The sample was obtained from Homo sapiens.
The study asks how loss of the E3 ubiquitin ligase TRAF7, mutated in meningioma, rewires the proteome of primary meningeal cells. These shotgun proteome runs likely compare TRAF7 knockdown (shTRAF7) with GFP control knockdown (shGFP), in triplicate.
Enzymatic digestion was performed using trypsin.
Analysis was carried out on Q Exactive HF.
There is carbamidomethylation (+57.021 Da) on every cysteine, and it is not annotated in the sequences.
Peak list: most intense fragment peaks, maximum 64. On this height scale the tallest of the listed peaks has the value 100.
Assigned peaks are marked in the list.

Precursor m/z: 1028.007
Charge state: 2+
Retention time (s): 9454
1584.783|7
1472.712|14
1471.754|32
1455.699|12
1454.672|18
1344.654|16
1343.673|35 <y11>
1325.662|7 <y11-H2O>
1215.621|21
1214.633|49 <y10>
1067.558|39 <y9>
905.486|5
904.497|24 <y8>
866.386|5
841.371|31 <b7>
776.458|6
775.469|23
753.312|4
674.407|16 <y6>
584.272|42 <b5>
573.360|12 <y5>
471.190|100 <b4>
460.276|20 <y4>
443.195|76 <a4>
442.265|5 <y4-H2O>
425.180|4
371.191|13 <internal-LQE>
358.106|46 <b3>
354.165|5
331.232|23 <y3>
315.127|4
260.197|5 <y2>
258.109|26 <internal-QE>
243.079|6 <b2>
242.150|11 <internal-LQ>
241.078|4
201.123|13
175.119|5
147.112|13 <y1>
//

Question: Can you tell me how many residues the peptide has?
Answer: 17 residues long.

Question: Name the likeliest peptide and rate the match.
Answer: [-17.0265]-QMDLLQEFYETTLEALK
Estimated confidence: 99%